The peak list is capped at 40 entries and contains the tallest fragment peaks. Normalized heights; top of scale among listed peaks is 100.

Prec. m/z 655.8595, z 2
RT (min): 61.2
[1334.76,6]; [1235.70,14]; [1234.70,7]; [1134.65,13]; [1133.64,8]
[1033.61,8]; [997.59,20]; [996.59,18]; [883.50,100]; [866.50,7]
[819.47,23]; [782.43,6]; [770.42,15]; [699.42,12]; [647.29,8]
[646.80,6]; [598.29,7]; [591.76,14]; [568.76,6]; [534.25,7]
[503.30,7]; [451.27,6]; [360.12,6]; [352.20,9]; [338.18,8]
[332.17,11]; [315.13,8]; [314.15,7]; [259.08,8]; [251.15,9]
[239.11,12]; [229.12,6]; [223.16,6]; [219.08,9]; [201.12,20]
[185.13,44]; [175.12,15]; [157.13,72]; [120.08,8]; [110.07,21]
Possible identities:
* AGADIILTYFAR, 90%
Monoisotopic mass: 1309.7030 Da
Precursor mass error: +1.1 ppm
Bond coverage: 4 of 11
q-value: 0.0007
Order taken from the database: A1-D4, L7-A11
Ions assigned:
ion	m/z
y7	883.50
y8+i	997.59
y8	996.59
y6	770.42
y1	175.12
b4	315.13
imm F	120.08

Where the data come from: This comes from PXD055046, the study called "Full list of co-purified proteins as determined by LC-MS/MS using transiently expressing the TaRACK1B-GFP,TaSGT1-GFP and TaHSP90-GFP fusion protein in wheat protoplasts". The sample material stems from Triticum aestivum. Sample conditions: material: protoplasts; genotype: transient expression of TaSGT1-GFP; treatment: bait TaSGT1-GFP; time: 16 h after transfection; extract: immunoprecipitation eluate. Cleavage enzyme: trypsin. The peptide ions were fragmented by HCD.